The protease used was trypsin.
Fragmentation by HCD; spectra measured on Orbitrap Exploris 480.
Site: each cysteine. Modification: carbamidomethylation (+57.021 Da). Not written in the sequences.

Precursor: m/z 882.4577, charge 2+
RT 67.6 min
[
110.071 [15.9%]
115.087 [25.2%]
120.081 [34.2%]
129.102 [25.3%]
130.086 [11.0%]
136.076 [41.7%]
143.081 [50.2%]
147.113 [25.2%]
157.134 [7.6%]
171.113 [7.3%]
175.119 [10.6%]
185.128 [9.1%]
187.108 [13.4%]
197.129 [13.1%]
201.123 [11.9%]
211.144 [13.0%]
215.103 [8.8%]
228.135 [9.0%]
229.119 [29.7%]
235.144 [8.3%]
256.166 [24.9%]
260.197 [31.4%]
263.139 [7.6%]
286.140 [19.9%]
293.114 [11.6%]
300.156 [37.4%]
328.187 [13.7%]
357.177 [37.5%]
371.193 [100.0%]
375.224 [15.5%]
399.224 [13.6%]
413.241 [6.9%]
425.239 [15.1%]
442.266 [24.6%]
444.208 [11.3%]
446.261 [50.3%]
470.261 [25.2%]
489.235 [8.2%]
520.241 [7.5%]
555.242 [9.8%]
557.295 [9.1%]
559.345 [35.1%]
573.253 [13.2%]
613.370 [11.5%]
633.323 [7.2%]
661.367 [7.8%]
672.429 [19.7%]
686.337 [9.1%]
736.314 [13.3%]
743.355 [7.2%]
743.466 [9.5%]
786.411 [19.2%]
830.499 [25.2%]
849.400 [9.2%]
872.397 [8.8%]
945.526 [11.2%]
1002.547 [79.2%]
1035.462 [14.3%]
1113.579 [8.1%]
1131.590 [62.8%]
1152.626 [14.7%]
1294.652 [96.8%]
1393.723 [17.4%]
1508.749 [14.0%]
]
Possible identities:
1. AALDVYEGDSALIADIK, very strong
Formula: C78H126N18O28 | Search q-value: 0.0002 | Residues whose order the peaks leave open: none
Peak annotations: 147.113 = y1, 260.197 = y2, 375.224 = y3, 446.261 = y4, 559.345 = y5, 672.429 = y6, 743.466 = y7, 830.499 = y8, 945.526 = y9, 1002.547 = y10, 1131.590 = y11, 1294.652 = y12, 1393.723 = y13, 1508.749 = y14, 143.081 = b2, 256.166 = b3, 371.193 = b4, 470.261 = b5, 633.323 = b6, 129.102 = y1-H2O, 130.086 = y1-NH3, 1113.579 = y11-H2O, 557.295 = y11-H2O++, 115.087 = a2, 442.266 = a5, 157.134 = internal AL-CO, 185.128 = internal AL, 187.108 = internal DV-CO, 201.123 = internal LD-CO, 215.103 = internal DV, 229.119 = internal LD, 235.144 = internal VY-CO, 263.139 = internal VY, 293.114 = internal YE, 300.156 = internal ALD, 328.187 = internal LDV, 399.224 = internal ALDV, 413.241 = internal LIAD, 136.076 = imm. Y